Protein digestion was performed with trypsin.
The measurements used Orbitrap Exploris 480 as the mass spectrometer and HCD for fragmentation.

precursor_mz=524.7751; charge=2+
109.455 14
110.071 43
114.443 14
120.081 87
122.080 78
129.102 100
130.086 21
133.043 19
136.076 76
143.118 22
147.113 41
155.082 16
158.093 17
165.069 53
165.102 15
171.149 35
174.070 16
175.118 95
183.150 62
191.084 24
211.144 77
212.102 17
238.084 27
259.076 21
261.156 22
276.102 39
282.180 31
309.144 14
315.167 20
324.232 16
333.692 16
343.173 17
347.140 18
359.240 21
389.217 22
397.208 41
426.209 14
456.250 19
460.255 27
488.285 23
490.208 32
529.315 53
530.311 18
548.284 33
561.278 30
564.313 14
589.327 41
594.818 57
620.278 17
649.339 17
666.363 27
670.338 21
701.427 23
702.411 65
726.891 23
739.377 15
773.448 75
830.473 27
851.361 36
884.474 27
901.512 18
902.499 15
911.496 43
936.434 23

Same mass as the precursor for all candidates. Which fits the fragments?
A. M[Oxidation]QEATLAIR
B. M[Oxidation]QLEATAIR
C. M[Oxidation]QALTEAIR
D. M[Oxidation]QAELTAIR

Answer: C
Compare the matched b and y ions: 5 for A, 5 for B, 10 for C and 7 for D.

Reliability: high
What each peak is: [(158.093, "y1-NH3"), (175.118, "y1"), (212.102, "b2-CH4SO"), (259.076, "b2-NH3"), (276.102, "b2"), (347.140, "b3"), (359.240, "y3"), (488.285, "y4"), (561.278, "b5"), (589.327, "y5"), (702.411, "y6"), (773.448, "y7"), (884.474, "y8-NH3"), (901.512, "y8")]
Probable second peptide in the scan: RGEM[Oxidation]VVDFC[Carbamidomethyl]AGAGGK, charge 3, m/z 523.91; its peaks: y1 147.113, y3 261.156, b3 343.173, y5 389.217, b4 490.208, y7 620.278